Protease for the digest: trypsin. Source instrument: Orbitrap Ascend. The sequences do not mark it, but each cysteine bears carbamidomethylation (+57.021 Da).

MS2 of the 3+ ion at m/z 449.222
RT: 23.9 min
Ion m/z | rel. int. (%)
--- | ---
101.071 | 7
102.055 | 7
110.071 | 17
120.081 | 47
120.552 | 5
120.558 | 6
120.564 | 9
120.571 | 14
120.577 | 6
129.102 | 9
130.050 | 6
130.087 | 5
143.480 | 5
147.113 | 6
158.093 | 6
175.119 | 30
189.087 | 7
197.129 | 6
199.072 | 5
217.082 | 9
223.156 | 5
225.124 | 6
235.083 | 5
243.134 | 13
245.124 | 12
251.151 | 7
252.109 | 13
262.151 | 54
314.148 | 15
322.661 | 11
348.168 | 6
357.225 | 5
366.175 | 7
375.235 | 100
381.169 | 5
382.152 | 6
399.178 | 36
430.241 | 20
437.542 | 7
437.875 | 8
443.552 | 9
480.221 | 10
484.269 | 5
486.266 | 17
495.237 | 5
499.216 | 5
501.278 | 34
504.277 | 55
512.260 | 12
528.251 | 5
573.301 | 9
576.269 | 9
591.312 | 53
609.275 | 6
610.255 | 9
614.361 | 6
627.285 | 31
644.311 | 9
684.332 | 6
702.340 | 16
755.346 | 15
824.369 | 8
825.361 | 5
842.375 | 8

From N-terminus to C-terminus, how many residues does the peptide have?
The peptide is 11 residues long.

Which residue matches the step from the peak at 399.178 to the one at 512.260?
Difference 113.082, in line with leucine or isoleucine (L/I) (residue mass 113.084).

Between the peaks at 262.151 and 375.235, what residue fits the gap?
Observed 113.084, residue mass 113.084, matched to leucine or isoleucine (L/I).

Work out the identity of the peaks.
y1 +R at 175.12; y2 +S at 262.15; y3 +I at 375.24; y4 +E at 504.28; y5 +S at 591.31; b3 +FNH at 399.18; b4 +I at 512.26; b5 +D at 627.29; b5^2 at 314.15; b6 +Q at 755.35; b7 +S at 842.38; y1-NH3 at 158.09; y2-NH3 at 245.12; y3-H2O at 357.23; y4-H2O at 486.27; y5-H2O at 573.30; y6-NH3 at 702.34; b3-H2O at 381.17; b3-NH3 at 382.15; b4-NH3 at 495.24; b5-H2O at 609.28; b5-NH3 at 610.26; b7-H2O at 824.37; a4 at 484.27; internal SE-CO at 189.09; internal SE-H2O at 199.07; internal SE at 217.08; internal HI-CO at 223.16; internal EI-H2O at 225.12; internal EI at 243.13; internal HI at 251.15; internal NH at 252.11; internal HID at 366.18; internal NHID at 480.22; immonium Q at 101.07; immonium E at 102.06; immonium H at 110.07; immonium F at 120.08

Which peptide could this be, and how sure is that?
  FNHIDQSEISR | firm

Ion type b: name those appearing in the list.
b3, b4, b5, b6 and b7.

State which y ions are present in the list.
y1, y2, y3, y4 and y5.